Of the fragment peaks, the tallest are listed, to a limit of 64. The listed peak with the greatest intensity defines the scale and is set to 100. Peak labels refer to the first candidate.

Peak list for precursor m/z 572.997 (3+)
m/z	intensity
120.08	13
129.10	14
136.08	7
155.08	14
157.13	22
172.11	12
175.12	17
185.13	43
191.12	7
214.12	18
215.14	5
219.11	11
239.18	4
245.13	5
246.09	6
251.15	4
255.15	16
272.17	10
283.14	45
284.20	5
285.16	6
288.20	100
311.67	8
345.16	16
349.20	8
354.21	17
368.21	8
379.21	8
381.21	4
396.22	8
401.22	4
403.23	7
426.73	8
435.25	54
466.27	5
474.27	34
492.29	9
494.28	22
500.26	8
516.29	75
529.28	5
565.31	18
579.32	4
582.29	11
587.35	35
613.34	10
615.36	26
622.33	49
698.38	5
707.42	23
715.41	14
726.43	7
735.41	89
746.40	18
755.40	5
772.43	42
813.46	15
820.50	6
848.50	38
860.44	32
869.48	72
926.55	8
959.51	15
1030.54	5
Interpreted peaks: 175.12 -> y1, 288.20 -> y2, 403.23 -> y3, 474.27 -> y4, 587.35 -> y5, 715.41 -> y6, 772.43 -> y7, 869.48 -> y8, 435.25 -> y8²⁺, 494.28 -> b4, 565.31 -> b5, 622.33 -> b6, 311.67 -> b6²⁺, 735.41 -> b7, 368.21 -> b7²⁺, 848.50 -> b8, 698.38 -> y6-NH3, 349.20 -> y6-H2O²⁺, 755.40 -> y7-NH3, 426.73 -> y8-NH3²⁺, 129.10 -> a1, 466.27 -> a4, 707.42 -> a7, 820.50 -> a8, 155.08 -> PG internal, 157.13 -> IA-CO internal, 185.13 -> IA internal, 251.15 -> LH internal, 283.14 -> PGQ internal, 284.20 -> GLI internal, 379.21 -> LHAG internal, 396.22 -> IPGQ internal, 582.29 -> PGQIAD internal
Interpretation: (+57.02)-VSLHAGLIPGQIADLR
Confidence: possible
Lower-ranked matches: VSLH(+57.02)AGLIPGQIADLR [unlikely]
The doubt is over which residue is modified.

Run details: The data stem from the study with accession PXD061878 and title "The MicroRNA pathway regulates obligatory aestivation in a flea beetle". Taxonomy: Psylliodes chrysocephalus. enzyme=trypsin. Fragmentation by HCD; spectra measured on Q Exactive.